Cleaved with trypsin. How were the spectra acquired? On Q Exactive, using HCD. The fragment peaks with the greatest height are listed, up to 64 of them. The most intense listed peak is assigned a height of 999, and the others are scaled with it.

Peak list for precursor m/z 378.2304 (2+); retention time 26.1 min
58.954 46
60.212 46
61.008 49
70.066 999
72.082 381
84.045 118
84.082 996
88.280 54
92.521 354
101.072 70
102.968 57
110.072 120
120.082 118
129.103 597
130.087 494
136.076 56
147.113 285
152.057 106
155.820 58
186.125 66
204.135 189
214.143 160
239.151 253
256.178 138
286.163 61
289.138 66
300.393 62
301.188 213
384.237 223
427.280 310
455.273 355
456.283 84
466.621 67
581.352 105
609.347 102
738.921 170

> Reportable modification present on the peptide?
No, nothing to report.

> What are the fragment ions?
* 147.113 = y1 +K
* 204.135 = y2 +G
* 301.188 = y3 +P
* 256.178 = b2 +VR
* 384.237 = b3 +Q
* 455.273 = b4 +A
* 609.347 = b6 +PG
* 129.103 = y1-H2O
* 130.087 = y1-NH3
* 186.125 = y2-H2O
* 239.151 = b2-NH3
* 427.280 = a4
* 581.352 = a6
* 70.066 = imm P
* 72.082 = imm V
* 84.045 = imm Q-NH3
* 84.082 = imm K-NH3
* 101.072 = imm Q

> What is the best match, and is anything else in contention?
VRQAPGK - high, 99%

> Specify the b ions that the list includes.
b2, b3, b4 and b6.